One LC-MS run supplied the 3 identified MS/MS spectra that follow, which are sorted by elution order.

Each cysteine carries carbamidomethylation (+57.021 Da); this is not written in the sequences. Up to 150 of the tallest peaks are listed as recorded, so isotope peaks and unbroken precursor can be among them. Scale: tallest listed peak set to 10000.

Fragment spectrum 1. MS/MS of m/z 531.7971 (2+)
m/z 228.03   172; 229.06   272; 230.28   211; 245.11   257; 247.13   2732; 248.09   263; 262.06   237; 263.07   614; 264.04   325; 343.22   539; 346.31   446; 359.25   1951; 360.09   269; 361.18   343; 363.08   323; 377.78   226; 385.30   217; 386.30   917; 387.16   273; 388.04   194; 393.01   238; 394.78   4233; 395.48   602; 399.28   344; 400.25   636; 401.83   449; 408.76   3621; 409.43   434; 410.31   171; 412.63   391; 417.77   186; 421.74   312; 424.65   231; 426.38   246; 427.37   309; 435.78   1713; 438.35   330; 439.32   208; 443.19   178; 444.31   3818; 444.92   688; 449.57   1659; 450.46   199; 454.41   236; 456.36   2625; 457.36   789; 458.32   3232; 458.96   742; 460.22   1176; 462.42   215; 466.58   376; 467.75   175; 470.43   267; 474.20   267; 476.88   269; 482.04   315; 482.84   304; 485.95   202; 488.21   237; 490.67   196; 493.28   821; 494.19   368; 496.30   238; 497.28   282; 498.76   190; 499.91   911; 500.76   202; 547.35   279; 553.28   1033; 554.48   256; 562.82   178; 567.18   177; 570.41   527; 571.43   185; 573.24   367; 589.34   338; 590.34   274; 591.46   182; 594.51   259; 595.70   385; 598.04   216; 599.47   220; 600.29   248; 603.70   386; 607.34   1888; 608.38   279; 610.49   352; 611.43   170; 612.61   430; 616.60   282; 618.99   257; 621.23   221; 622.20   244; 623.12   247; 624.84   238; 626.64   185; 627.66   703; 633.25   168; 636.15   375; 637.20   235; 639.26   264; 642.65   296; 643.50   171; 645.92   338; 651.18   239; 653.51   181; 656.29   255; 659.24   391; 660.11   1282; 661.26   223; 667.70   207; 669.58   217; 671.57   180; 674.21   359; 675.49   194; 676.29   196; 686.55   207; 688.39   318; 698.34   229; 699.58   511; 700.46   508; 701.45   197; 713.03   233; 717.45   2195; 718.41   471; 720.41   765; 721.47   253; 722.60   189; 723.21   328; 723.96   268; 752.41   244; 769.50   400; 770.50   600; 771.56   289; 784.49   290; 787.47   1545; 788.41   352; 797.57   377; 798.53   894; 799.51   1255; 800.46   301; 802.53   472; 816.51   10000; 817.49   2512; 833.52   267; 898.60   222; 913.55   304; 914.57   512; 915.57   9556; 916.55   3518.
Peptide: KTILNM[Oxidation]VVE
Est. probability: 99%
Modified residues: oxidation on M6; Elemental formula: C46H83N11O15S; Mass error: +0.5 ppm; Bond coverage: 7 of 8
Fragment assignments: 816.51 (b7), 915.57 (b8), 408.76 (b7 2+), 916.55 (b8 isotope), 458.32 (b8 2+), 247.13 (y2), 456.36 (b4), 817.49 (b7 isotope), 717.45 (b6), 359.25 (b6 2+), 607.34 (y5), 799.51 (b7-NH3), 553.28 (b5-NH3), 798.53 (b7-H2O), 493.28 (y4), 457.36 (b4 isotope), 720.41 (y6), 343.22 (b3), 570.41 (b5), 718.41 (b6 isotope), 346.31 (y3), 494.19 (y4 isotope), 589.34 (y5-H2O), 438.35 (b4-H2O), 800.46 (b7-NH3 isotope), 608.38 (y5 isotope), 833.52 (y7), 554.48 (b5-NH3 isotope), 721.47 (y6 isotope), 571.43 (b5 isotope)

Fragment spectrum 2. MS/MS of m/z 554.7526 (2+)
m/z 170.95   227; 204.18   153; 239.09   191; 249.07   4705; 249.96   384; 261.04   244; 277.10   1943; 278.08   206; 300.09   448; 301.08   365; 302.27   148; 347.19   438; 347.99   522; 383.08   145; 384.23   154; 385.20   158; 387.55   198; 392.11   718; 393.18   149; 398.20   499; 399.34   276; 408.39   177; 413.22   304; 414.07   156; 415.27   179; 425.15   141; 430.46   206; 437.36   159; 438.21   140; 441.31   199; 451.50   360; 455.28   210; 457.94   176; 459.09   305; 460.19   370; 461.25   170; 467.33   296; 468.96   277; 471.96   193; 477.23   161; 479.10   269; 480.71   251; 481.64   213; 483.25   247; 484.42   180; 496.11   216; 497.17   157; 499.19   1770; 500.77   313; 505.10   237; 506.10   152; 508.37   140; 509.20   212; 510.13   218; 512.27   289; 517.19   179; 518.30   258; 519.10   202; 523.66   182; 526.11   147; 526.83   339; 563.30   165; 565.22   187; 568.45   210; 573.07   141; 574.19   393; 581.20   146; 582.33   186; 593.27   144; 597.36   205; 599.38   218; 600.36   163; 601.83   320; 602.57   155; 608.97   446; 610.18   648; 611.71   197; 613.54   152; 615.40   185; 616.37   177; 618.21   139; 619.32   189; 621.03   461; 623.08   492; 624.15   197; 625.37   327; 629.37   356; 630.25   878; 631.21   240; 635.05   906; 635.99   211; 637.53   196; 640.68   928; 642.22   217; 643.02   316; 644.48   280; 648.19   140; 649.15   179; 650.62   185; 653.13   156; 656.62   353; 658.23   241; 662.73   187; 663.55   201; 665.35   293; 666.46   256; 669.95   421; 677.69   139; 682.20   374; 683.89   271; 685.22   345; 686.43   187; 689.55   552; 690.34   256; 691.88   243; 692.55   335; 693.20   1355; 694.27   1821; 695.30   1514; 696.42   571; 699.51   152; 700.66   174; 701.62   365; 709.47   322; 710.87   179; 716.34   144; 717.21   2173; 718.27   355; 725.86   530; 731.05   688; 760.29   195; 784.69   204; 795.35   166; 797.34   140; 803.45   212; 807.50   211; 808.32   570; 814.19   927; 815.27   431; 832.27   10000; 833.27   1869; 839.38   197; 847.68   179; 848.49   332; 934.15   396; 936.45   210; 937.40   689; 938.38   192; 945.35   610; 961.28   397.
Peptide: YLDSMTHLE
Est. probability: 99%
Modified residues: none; Elemental formula: C48H73N11O17S; Mass error: -0.0 ppm; Bond coverage: 8 of 8
Fragment assignments: 832.27 (y7), 249.07 (a2), 717.21 (y6), 277.10 (b2), 833.27 (y7 isotope), 499.19 (y4), 693.20 (b6-H2O), 814.19 (y7-H2O), 630.25 (y5), 392.11 (b3), 610.18 (b5), 945.35 (y8), 398.20 (y3), 815.27 (y7-H2O isotope), 961.28 (b8), 718.27 (y6 isotope), 479.10 (b4), 261.04 (y2), 631.21 (y5 isotope), 393.18 (b3 isotope)

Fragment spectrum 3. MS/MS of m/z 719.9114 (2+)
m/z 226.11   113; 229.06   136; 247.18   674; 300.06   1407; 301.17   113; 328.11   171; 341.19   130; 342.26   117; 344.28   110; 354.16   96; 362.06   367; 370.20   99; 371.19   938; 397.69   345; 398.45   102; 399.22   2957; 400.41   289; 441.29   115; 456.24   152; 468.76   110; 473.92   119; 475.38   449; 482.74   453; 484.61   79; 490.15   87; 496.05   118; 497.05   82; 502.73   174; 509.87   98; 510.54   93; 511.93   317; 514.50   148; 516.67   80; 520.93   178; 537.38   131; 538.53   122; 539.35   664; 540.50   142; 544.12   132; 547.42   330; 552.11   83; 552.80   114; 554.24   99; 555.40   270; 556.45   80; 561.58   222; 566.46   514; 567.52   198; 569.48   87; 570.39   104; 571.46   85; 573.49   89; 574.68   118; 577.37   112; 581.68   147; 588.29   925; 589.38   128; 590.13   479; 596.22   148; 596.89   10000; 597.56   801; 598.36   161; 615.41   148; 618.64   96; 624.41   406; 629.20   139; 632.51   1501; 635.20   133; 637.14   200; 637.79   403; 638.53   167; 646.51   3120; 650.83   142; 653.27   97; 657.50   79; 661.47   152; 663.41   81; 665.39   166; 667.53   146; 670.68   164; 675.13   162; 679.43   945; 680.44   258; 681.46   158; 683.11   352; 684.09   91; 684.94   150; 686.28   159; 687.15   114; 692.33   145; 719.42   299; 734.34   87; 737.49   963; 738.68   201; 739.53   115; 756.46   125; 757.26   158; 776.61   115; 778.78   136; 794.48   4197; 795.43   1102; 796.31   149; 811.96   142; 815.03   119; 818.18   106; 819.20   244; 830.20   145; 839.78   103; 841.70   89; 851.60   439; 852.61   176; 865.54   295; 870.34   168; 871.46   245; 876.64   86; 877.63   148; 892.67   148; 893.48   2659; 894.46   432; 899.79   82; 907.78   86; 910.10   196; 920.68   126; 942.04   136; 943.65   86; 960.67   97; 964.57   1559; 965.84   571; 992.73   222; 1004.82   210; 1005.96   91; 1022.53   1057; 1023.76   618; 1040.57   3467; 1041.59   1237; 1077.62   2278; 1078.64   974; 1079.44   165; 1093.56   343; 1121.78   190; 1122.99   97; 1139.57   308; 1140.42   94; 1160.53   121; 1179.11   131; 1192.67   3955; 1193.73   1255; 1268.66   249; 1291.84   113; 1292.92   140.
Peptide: VAEVPKINLLDVE
Est. probability: 99%
Modified residues: none; Elemental formula: C65H111N15O21; Mass error: +0.2 ppm; Bond coverage: 10 of 12
Fragment assignments: 596.89 (b11 2+), 1192.67 (b11), 1040.57 (y9), 646.51 (b12 2+), 399.22 (b4), 1077.62 (b10), 964.57 (b9), 300.06 (b3), 1193.73 (b11 isotope), 1041.59 (y9 isotope), 1022.53 (y9-H2O), 1078.64 (b10 isotope), 737.49 (b7), 371.19 (a4), 588.29 (y5), 247.18 (y2), 539.35 (b10 2+), 482.74 (b9 2+), 851.60 (b8), 624.41 (b6), 362.06 (y3), 1139.57 (y10), 400.41 (b4 isotope), 1268.66 (y11), 738.68 (b7 isotope), 852.61 (b8 isotope), 589.38 (y5 isotope), 1140.42 (y10 isotope)

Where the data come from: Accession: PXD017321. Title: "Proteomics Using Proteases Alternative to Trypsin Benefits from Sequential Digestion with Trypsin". Sample source (organism): Schizosaccharomyces pombe OY26. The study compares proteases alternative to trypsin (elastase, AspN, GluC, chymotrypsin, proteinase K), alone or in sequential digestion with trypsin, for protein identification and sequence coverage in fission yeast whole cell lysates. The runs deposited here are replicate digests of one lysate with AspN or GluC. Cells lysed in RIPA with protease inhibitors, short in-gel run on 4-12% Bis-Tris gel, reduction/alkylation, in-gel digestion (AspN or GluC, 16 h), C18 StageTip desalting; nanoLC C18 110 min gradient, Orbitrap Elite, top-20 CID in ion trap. Conditions of this sample: strain: oy26; material: whole cell lysate; extract: in-gel digest with GluC. Digestion of the proteins employed Glu-C. Note that the data were acquired on LTQ Orbitrap Elite with CID fragmentation. Expect fragment mass errors of up to 0.5 m/z.